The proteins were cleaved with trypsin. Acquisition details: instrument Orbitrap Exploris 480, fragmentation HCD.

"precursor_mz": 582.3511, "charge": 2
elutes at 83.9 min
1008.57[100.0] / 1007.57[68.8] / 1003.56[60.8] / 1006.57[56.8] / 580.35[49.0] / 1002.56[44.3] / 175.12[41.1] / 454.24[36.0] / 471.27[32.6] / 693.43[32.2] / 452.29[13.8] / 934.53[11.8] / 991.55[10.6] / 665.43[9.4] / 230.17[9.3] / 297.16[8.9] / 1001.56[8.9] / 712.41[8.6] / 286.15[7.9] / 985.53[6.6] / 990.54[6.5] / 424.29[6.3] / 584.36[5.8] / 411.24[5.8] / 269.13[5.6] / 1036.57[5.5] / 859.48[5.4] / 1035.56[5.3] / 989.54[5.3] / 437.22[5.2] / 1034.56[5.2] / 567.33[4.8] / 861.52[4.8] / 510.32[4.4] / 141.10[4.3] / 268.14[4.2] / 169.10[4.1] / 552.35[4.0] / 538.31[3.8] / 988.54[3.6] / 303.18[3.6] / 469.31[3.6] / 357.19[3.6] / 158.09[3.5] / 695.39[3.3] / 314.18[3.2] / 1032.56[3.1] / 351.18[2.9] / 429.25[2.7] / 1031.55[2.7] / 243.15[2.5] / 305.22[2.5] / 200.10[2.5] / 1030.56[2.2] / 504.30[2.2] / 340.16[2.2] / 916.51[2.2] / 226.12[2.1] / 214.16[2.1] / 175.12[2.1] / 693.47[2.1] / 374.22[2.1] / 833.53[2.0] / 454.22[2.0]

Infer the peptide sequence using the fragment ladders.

At charge 2+, a precursor m/z of 582.3511 gives a neutral mass of 1162.688 Da.

Reading from the C-terminal end, the y series starts at water plus a proton (19.018):
y1 175.12: +156.10 = R
y2 303.18: +128.06 = Q
y3 374.22: +71.04 = A
y4 471.27: +97.05 = P
y5 584.36: +113.09 = L/I
y6 712.41: +128.05 = Q
Last y ion to MH+: 451.28 = F with the terminal +304.21

The b ladder begins at 1.007 (a proton) and is read from the N-terminus:
b1 452.29: +451.28 = F with the terminal +304.21
b2 580.35: +128.06 = Q
b3 693.43: +113.08 = L/I
b5 861.52: +168.09 = a gap consistent with A + P
Delta (MH+ - H2O - last b): 284.16 = a gap consistent with Q + R

It matches [+304.2071]-FQIPAQR, which is 1162.678 Da by calculation. Note that the steps do not separate L from I.

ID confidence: very strong
Peak identities:
175.12 y1
303.18 y2
374.22 y3
471.27 y4
584.36 y5
712.41 y6
452.29 b1
580.35 b2
693.43 b3
861.52 b5
158.09 y1-NH3
286.15 y2-NH3
357.19 y3-NH3
454.24 y4-NH3
567.33 y5-NH3
695.39 y6-NH3
424.29 a1
552.35 a2
665.43 a3
833.53 a5
297.16 int PAQ
305.22 intact tag